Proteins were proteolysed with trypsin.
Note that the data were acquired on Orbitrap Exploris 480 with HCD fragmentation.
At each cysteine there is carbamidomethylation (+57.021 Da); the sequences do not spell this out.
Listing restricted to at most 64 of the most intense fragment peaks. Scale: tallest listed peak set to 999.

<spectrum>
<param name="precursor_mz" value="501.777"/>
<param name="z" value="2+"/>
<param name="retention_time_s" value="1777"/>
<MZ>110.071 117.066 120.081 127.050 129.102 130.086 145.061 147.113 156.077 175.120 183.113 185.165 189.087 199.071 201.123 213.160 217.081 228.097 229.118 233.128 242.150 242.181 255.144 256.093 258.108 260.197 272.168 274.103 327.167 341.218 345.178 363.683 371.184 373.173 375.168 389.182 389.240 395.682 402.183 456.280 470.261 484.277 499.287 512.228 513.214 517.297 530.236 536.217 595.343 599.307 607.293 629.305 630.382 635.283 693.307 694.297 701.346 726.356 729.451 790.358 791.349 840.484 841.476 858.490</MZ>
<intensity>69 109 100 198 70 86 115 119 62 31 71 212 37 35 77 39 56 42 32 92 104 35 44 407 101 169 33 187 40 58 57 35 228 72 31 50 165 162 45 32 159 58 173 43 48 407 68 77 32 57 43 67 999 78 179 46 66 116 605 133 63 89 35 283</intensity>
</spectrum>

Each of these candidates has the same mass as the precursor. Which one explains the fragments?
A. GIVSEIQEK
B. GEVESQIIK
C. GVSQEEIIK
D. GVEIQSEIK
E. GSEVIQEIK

E. Number of matched b and y ions: 2 for A, 2 for B, 2 for C, 3 for D and 10 for E.

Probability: 99%
Assignments: 117.066 (a2), 127.050 (b2-H2O), 129.102 (y1-H2O), 130.086 (y1-NH3), 145.061 (b2), 147.113 (y1), 185.165 (int VI-CO), 189.087 (int SE-CO), 199.071 (int SE-H2O), 201.123 (int EV-CO), 213.160 (int VI), 217.081 (int SE), 229.118 (int EV), 242.150 (int IQ), 256.093 (b3-H2O), 258.108 (int QE), 260.197 (y2), 274.103 (b3), 341.218 (int VIQ), 345.178 (a4), 373.173 (b4), 389.240 (y3), 470.261 (int EVIQ), 484.277 (int IQEI), 499.287 (y4-H2O), 517.297 (y4), 630.382 (y5), 729.451 (y6), 840.484 (y7-H2O), 858.490 (y7)